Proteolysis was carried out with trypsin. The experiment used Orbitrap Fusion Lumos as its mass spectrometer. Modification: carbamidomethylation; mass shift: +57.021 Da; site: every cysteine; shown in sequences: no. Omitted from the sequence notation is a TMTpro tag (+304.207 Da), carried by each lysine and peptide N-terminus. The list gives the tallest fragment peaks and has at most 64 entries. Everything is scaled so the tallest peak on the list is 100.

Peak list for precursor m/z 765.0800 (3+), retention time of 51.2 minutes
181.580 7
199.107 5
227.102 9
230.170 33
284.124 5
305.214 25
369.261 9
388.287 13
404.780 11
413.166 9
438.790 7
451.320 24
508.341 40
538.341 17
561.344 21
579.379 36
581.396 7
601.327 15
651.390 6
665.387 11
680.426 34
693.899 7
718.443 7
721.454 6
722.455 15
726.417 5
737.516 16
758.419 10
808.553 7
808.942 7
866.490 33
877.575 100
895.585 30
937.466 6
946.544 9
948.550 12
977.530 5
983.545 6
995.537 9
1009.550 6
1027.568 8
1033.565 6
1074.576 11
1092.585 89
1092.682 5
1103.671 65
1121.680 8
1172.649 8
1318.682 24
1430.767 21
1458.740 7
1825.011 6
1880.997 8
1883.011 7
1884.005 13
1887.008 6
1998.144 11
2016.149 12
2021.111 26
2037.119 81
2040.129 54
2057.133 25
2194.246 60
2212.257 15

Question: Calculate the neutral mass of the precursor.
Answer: Neutral mass: 2292.218 Da; formula: (m/z − 1.00728) × 3.

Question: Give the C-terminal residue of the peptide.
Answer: Residue: lysine (K).

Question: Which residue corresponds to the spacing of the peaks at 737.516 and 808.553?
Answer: With a residue mass of 71.037, alanine (A) matches the gap of 71.037.

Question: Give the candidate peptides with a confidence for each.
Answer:
1) KAS[Phospho]PEPEGETAGK, firm, 99%

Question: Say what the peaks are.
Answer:
- internal PE-CO, 199.107
- internal PE, 227.102
- internal PEG, 284.124
- whole tag, 305.214
- b1++, 369.261
- b2++, 404.780
- internal EPEG, 413.166
- y1, 451.320
- y2, 508.341
- y3, 579.379
- b5++, 601.327
- b7-H3PO4++, 665.387
- y4, 680.426
- b8-H3PO4++, 693.899
- b1, 737.516
- b9-H3PO4++, 758.419
- b2, 808.553
- b10-H3PO4++, 808.942
- y6, 866.490
- b3-H3PO4, 877.575
- y7-H2O, 977.530
- y7, 995.537
- y8-H2O, 1074.576
- y8, 1092.585
- b5-H3PO4, 1103.671
- y10, 1318.682
- y12-H3PO4, 1458.740